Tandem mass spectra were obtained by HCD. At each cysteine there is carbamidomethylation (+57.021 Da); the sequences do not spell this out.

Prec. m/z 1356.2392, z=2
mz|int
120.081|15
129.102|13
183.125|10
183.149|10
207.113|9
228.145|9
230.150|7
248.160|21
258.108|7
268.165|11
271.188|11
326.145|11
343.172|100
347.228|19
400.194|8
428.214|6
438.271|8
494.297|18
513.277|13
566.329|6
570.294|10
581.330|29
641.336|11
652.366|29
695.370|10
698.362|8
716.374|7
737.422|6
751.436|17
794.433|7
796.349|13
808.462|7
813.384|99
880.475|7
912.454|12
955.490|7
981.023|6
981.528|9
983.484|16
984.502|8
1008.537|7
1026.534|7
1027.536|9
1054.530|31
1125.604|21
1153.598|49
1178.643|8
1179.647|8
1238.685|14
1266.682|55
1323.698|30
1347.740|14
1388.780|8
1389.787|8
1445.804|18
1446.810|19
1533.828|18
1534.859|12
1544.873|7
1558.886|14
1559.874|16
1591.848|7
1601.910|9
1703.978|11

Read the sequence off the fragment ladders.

The precursor m/z of 1356.2392 at charge 2+ translates to a neutral mass of 2710.464 Da.

Beginning at water plus a proton (19.018), read the y ions from the C-terminus:
y2 248.160: +229.142 = a gap (could be K + T, in either order)
y3 347.228: +99.068 = V
y4 494.297: +147.069 = F
y5 581.330: +87.033 = S
y6 652.366: +71.036 = A
y7 751.436: +99.070 = V
y8 880.475: +129.039 = E
y9 1008.537: +128.062 = Q
y11 1178.643: +170.106 = a gap (could be A + V, or G + L/I, in either order)
y13 1388.780: +210.137 = a gap (could be L/I + P, in either order)
y14 1445.804: +57.024 = G
y15 1558.886: +113.082 = L/I
Whole peptide (MH+) minus the last y ion: 1152.59 = a stretch that the mass alone does not identify

b series, N-terminal end first, starting from the mass of a proton (1.007):
b2 228.145: +227.138 = a gap (could be A + R, or L/I + N, or Q + V, in either order)
b3 343.172: +115.027 = D
b4 400.194: +57.022 = G
b5 513.277: +113.083 = L/I
b6 570.294: +57.017 = G
b7 641.336: +71.042 = A
b8 698.362: +57.026 = G
b9 813.384: +115.022 = D
b10 912.454: +99.070 = V
b11 983.484: +71.030 = A
b12 1054.530: +71.046 = A
b13 1153.598: +99.068 = V
b14 1266.682: +113.084 = L/I
b15 1323.698: +57.016 = G
b17 1533.828: +210.130 = a gap (could be L/I + P, in either order)

From these steps alone: <gap 227.138>DGLGAGDVAAVLG<gap 210.130><gap 170.106>QEVASFV<gap 229.142>. L stands for leucine or isoleucine, which have the same mass.

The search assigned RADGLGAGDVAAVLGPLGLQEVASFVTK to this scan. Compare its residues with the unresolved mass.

227.138: RA, 227.138 by calculation
210.130: PL, 210.137 by calculation
170.106: GL, 170.106 by calculation
229.142: TK, 229.143 by calculation
Calculated mass 2710.465 Da; observed 2710.464 Da.

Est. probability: 99%
Ions assigned:
120.081 → imm. F
129.102 → y1-H2O
228.145 → b2
230.150 → y2-H2O
248.160 → y2
258.108 → internal-QE
268.165 → internal-LGP
326.145 → b3-NH3
343.172 → b3
347.228 → y3
400.194 → b4
428.214 → internal-GLQE
494.297 → y4
513.277 → b5
570.294 → b6
581.330 → y5
641.336 → b7
652.366 → y6
698.362 → b8
751.436 → y7
813.384 → b9
880.475 → y8
912.454 → b10
955.490 → a11
981.023 → b21++
981.528 → b21++ 13C
983.484 → b11
1008.537 → y9
1026.534 → a12
1027.536 → a12 13C
1054.530 → b12
1125.604 → a13
1153.598 → b13
1178.643 → y11
1179.647 → y11 13C
1238.685 → a14
1266.682 → b14
1323.698 → b15
1347.740 → parent-NH3++
1388.780 → y13
1389.787 → y13 13C
1445.804 → y14
1446.810 → y14 13C
1533.828 → b17
1558.886 → y15